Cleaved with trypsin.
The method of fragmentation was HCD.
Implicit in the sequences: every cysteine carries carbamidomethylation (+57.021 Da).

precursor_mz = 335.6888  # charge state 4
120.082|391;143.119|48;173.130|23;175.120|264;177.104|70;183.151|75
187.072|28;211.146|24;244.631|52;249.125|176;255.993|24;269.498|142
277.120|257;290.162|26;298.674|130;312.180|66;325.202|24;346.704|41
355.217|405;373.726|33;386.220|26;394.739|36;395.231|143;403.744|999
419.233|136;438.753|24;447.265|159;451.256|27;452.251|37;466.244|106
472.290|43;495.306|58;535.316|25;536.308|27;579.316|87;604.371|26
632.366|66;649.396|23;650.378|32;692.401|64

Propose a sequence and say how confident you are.
FEGLSPLQRHR, 0.99

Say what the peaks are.
120.082 is imm F, 175.120 is y1, 183.151 is internal-PL-CO, 187.072 is internal-EG, 211.146 is internal-PL, 249.125 is a2, 269.498 is y6^3, 277.120 is b2, 290.162 is y4-NH3^2, 298.674 is y4^2, 312.180 is y2, 346.704 is y5-NH3^2, 355.217 is y5^2, 395.231 is y6-NH3^2, 403.744 is y6^2, 451.256 is y3-NH3, 495.306 is internal-PLQR, 535.316 is internal-LQRH, 579.316 is y4-NH3, 632.366 is internal-PLQRH, 692.401 is y5-NH3

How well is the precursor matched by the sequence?
Error +7.8 ppm vs. calculated m/z 335.6862.

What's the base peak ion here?
For m/z 403.744, the assignment is y6^2: the last 6 residues (PLQRHR), charge 2+.